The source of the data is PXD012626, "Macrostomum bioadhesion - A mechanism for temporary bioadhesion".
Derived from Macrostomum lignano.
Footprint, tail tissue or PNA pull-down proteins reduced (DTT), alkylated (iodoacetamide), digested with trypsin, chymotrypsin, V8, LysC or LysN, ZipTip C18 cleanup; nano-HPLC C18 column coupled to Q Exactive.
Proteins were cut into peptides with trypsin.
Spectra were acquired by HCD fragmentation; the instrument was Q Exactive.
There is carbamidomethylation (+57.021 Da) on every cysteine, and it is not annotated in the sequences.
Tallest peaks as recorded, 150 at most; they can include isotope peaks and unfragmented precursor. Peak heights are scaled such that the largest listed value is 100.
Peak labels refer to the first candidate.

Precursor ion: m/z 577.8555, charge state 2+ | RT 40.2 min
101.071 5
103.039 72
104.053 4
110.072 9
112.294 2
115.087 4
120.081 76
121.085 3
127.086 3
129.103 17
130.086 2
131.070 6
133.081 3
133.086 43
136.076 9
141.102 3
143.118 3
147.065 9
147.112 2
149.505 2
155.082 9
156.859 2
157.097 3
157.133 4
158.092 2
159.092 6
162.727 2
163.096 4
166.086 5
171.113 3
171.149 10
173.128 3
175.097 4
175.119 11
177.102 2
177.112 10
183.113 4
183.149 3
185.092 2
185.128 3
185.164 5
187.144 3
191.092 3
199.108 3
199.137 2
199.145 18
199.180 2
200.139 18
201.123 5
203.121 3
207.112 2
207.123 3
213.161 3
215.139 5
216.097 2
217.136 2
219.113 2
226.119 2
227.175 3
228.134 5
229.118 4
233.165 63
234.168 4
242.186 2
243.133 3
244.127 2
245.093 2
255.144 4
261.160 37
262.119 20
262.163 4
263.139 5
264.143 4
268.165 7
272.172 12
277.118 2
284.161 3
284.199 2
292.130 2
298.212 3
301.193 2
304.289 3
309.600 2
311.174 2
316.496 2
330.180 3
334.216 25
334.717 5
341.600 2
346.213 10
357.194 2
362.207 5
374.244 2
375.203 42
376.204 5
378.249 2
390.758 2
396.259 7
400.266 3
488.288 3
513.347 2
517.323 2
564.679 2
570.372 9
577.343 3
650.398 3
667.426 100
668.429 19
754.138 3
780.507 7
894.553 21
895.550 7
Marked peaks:
y1	175.119
y2	272.172
y3	400.266
y4	513.347
y5	570.372
y6	667.426
y6(2+)	334.216
y7	780.507
y7(2+)	390.758
y8	894.553
b2	261.160
b3	375.203
b4	488.288
y1-NH3	158.092
y2-NH3	255.144
y6-NH3	650.398
b3-H2O	357.194
a2	233.165
internal-PG-CO	127.086
internal-GL-CO	143.118
internal-PG	155.082
internal-GL	171.113
internal-NL-CO	200.139
internal-NL	228.134
internal-LK	242.186
internal-FN	262.119
internal-LPG	268.165
internal-PGLK	396.259
imm. F	120.081
imm. F iso1	121.085
a2 iso1	234.168
b2 iso1	262.163
y6(2+) iso1	334.717
b3 iso1	376.204
y6 iso1	668.429
y8 iso1	895.550
Top hit: LFNLPGLKPR [confident]
Formula: C55H91N15O12; Monoisotopic mass: 1153.6972 Da; Error: -0.6 ppm; Observed mass: 1153.696 Da; Order not shown by the fragments: L1-F2